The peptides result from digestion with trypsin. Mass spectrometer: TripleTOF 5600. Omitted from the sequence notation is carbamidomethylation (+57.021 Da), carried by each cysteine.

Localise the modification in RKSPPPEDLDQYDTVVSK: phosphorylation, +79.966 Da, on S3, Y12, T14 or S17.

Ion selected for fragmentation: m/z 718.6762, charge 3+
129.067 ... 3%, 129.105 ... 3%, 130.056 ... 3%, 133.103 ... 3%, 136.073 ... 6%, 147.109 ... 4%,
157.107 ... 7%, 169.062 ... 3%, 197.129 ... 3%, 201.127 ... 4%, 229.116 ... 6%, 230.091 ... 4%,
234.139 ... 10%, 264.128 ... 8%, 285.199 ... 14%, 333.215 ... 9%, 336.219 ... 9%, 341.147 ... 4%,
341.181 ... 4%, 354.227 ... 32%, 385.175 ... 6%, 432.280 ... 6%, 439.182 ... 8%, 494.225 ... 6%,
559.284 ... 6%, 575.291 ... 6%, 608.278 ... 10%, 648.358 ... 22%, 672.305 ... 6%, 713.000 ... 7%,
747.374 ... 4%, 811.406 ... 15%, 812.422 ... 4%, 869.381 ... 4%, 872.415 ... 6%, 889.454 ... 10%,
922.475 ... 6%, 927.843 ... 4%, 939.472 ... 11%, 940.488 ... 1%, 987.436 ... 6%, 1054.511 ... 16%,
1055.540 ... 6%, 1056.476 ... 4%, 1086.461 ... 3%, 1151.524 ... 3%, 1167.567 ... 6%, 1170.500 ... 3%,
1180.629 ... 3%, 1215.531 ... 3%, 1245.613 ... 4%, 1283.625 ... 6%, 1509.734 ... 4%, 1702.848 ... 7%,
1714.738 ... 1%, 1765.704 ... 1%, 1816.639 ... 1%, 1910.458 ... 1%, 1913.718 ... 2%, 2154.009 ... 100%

site: S3 | peptide: RKS(+79.97)PPPEDLDQYDTVVSK. Supporting ion data: y(7) at 811.406, y(8) at 939.472 and y(9) at 1054.511. Fit: S3, not Y12. Agreement with y(6) at 648.358, y(7) at 811.406 and y(9) at 1054.511 is found for S3 but not for T14. Ion(s) y(6) at 648.358, y(7) at 811.406 and y(9) at 1054.511: match for S3, no match for S17.

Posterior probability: 99%
Interpreted peaks:
333.22,y(3)
432.28,y(4)
648.36,y(6)
811.41,y(7)
939.47,y(8)
1054.51,y(9)
1167.57,y(10)
1702.85,y(15)
285.20,b(2)
872.42,b(7)
987.44,b(8)
494.23,b(8)^2+
1215.53,b(10)
608.28,b(10)^2+
672.31,b(11)^2+
575.29,y(10)-18^2+
354.23,b(3)-98
889.45,b(8)-98
559.28,b(10)-98^2+
1245.61,b(11)-98
713.00,p-17^3+
2154.01,p
439.18,PPED internal
136.07,Imm-Y